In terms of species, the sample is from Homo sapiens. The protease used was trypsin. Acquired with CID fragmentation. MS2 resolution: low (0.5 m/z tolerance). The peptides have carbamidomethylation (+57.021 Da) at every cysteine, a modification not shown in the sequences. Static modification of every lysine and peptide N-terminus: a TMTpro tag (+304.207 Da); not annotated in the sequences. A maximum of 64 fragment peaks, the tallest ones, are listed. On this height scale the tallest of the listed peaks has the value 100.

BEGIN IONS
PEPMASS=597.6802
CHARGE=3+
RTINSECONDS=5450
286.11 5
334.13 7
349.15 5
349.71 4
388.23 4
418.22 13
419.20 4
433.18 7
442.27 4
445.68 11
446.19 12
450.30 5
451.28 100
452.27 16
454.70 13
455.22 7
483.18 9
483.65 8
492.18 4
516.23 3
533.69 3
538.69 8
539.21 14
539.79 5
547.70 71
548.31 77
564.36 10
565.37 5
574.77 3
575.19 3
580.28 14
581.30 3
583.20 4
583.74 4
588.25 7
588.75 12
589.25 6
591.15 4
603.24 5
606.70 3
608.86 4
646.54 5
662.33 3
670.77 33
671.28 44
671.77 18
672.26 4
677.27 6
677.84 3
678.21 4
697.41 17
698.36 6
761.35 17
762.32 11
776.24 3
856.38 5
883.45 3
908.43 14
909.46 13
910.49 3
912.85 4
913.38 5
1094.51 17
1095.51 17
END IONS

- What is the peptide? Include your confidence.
  * IGQGTFGEVFK | 99%

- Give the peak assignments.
  451.28 [y1], 697.41 [y3], 349.15 [y3++], 883.45 [y5], 442.27 [y5++], 418.22 [b1], 603.24 [b3], 761.35 [b5], 908.43 [b6], 454.70 [b6++], 483.18 [b7++], 1094.51 [b8], 547.70 [b8++], 671.28 [b10++], 580.28 [y2-H2O], 445.68 [b6-H2O++], 539.21 [b8-H2O++ or b8-NH3++], 588.75 [b9-H2O++ or b9-NH3++], 419.20 [b1 isotope], 452.27 [y1 isotope], 698.36 [y3 isotope], 762.32 [b5 isotope]

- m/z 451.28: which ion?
  At m/z 451.28 the ion is y1, which denotes the last residue (K), charge 1+.

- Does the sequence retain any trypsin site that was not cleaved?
  Count: 0.

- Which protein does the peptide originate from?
  Cyclin-dependent kinase 9 (CDK9, P50750), residues 25 to 35.